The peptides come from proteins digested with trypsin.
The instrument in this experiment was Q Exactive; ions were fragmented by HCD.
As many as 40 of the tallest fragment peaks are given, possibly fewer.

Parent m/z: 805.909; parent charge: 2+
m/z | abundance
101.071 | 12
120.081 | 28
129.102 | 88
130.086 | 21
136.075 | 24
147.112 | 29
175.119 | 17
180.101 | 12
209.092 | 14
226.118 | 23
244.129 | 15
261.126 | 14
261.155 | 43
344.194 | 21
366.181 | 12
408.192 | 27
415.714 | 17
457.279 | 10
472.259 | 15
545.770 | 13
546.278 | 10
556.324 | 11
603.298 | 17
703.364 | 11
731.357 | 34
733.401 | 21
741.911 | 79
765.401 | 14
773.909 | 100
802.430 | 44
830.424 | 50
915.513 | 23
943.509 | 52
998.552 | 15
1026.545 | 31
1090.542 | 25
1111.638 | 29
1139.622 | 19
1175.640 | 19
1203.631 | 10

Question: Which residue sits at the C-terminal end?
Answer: K = lysine.

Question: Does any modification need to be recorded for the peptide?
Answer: Yes: oxidation on M9 and oxidation on M11.

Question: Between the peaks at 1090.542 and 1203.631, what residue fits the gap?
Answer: Here the gap is 113.089, a match for leucine or isoleucine (L/I) with its residue mass of 113.084.

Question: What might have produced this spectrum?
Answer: RGQNFQVLM[+15.9949]IM[+15.9949]NK (confident)

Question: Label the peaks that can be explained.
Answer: 101.071 (imm Q), 120.081 (imm F), 129.102 (y1-H2O), 130.086 (y1-NH3), 147.112 (y1), 244.129 (y2-NH3), 261.155 (y2), 344.194 (y3-CH4SO), 366.181 (b6 2+), 408.192 (y3), 415.714 (b7 2+), 457.279 (y4-CH4SO), 472.259 (b8 2+), 545.770 (b9 2+), 603.298 (b5), 703.364 (a6), 731.357 (b6), 773.909 (prec-CH4SO 2+), 802.430 (a7), 830.424 (b7), 915.513 (a8), 943.509 (b8), 1026.545 (b9-CH4SO), 1090.542 (b9), 1139.622 (b10-CH4SO), 1175.640 (a10), 1203.631 (b10)

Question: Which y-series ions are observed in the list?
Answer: y1, y2 and y3.

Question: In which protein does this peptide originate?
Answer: Protein-glutamine gamma-glutamyltransferase E (TGM3, Q08188, Homo sapiens), residues 34 to 46.